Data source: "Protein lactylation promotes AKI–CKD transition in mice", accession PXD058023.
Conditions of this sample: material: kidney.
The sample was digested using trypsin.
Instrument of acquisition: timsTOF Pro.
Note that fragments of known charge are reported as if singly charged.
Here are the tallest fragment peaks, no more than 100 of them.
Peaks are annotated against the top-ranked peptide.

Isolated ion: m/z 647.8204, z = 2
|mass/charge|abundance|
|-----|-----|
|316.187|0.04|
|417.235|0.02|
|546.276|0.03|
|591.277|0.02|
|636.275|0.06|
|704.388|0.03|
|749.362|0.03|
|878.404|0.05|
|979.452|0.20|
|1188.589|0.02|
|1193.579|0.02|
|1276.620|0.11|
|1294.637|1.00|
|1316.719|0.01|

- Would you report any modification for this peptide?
  Yes. Modification(s): hydroxyisobutyrylation on K2.

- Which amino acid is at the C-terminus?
  Arginine, i.e. R.

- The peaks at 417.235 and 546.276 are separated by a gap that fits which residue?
  The gap amounts to 129.041; the matching residue is glutamate (E) at residue mass 129.043.

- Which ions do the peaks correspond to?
  y5 = 636.28, y6 +I = 749.36, y7 +E = 878.40, y8 +T = 979.45, y9 +K[hydroxyisobutyryl] = 1193.58, b2 +TK[hydroxyisobutyryl] = 316.19, b3 +T = 417.24, b4 +E = 546.28, precursor = 1294.64

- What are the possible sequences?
  TK[hydroxyisobutyryl]TEISEMNR (strong)

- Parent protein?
  Keratin, type II cytoskeletal 8 (Krt8, P11679), residues 309 to 318.

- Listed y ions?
  y5, y6, y7, y8 and y9.

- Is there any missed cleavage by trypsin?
  No.

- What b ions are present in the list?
  b2, b3 and b4.